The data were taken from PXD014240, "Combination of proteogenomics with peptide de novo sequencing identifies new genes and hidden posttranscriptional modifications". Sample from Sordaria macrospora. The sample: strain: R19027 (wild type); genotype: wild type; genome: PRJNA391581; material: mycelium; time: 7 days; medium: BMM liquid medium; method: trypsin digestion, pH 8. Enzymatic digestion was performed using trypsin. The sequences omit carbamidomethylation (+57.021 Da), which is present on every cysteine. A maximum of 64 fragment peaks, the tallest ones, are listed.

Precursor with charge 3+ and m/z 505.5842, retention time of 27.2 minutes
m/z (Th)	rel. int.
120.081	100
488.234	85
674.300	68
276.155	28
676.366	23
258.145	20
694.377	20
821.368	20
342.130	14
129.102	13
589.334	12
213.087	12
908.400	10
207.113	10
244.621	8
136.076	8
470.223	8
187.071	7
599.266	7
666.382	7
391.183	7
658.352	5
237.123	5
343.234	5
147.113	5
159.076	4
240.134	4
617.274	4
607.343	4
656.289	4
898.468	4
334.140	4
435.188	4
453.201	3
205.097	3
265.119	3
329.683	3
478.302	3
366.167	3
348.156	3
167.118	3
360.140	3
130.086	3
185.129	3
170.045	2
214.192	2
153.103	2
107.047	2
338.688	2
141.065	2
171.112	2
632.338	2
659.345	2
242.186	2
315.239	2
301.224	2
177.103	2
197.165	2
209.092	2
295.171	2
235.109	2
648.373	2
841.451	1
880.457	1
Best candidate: KITYTSFGEPDEK
Conf.: almost certain
Formula: C68H103N15O24; Calculated monoisotopic mass: 1513.7300 Da; Matched intensity: 92%; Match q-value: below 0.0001; Protein's organism: Sordaria macrospora; Neutral mass: 1513.731 Da
Fragment matches: 120.081 [imm(F)] | 129.102 [y1-H2O] | 130.086 [y1-NH3] | 136.076 [imm(Y)] | 147.113 [y1] | 159.076 [int. GE-CO] | 177.103 [int. FG-CO] | 187.071 [int. GE] | 205.097 [int. FG] | 207.113 [int. SF-CO] | 213.087 [int. PD] | 214.192 [a2] | 235.109 [int. SF] | 237.123 [int. TY-CO] | 242.186 [b2] | 244.621 [y4++] | 258.145 [y2-H2O] | 265.119 [int. TY] | 276.155 [y2] | 295.171 [b5-H2O++] | 315.239 [a3] | 334.140 [int. FGE] | 338.688 [b6-H2O++] | 342.130 [int. EPD] | 343.234 [b3] | 348.156 [int. TYT-H2O] | 366.167 [int. TYT] | 391.183 [y3] | 453.201 [int. TYTS] | 470.223 [y4-H2O] | 488.234 [y4] | 589.334 [b5-H2O] | 599.266 [y5-H2O] | 607.343 [b5] | 617.274 [y5] | 656.289 [y6-H2O] | 666.382 [a6] | 674.300 [y6] | 676.366 [b6-H2O] | 694.377 [b6] | 821.368 [y7] | 841.451 [b7] | 880.457 [b8-H2O] | 898.468 [b8] | 908.400 [y8]